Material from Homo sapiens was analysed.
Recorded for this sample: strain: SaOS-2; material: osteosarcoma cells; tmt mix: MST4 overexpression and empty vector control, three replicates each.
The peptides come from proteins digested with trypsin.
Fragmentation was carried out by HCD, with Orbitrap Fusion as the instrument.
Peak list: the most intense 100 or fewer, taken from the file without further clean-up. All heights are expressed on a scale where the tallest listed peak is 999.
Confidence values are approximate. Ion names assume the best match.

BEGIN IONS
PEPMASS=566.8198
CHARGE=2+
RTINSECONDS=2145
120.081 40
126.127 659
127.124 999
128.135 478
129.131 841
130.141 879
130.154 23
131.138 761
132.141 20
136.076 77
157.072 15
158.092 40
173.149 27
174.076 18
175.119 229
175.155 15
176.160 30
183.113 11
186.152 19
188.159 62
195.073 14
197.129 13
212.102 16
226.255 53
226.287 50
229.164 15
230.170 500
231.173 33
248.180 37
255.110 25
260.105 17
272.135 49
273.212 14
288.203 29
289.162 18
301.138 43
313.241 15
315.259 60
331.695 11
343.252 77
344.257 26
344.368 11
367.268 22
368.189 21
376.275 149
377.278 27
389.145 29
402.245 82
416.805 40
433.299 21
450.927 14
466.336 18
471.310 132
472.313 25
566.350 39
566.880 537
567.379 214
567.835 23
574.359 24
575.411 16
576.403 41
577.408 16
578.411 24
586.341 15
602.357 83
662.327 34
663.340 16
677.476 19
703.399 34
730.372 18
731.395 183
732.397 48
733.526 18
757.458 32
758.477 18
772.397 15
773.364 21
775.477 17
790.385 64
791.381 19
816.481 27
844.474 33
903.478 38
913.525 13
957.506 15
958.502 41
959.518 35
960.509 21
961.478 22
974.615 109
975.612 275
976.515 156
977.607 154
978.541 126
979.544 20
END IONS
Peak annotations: y1+ +R at 175.119 | y2+ +N at 289.162 | y3+ +L at 402.245 | y5+ +ME at 662.327 | y6+ +Q at 790.385 | b1+ +(+229.16)-I at 343.252 | b2+ +Q at 471.310 | b3+ +M at 602.357 | b4+ +E at 731.395 | b5+ +L at 844.474 | y1-NH3+ at 158.092 | y2-NH3+ at 272.135 | y6-NH3+ at 773.364 | a1+ at 315.259 | a3+ at 574.359 | a4+ at 703.399 | a5+ at 816.481 | internal QME at 389.145 | tag ion at 230.170 | tag reporter at 126.127 | tag reporter at 127.124 | tag reporter at 128.135 | tag reporter at 129.131 | tag reporter at 130.141 | tag reporter at 131.138 | tag reporter iso1 at 132.141 | tag ion iso1 at 231.173 | b1+ iso1 at 344.257 | b2+ iso1 at 472.313 | b4+ iso1 at 732.397 | y6+ iso1 at 791.381
First choice: (+229.16)-IQMELNR
Probability: 98%
Other contenders: nothing close
Monoisotopic mass: 1131.6273 Da
Intensity explained: 68%
Backbone bonds with an ion: 6 of 6
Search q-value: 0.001
Protein match: Autophagy-related protein 2 homolog B (ATG2B, Q96BY7)
Residues: 366-372
Protein's organism: Homo sapiens
Order not shown by the fragments: none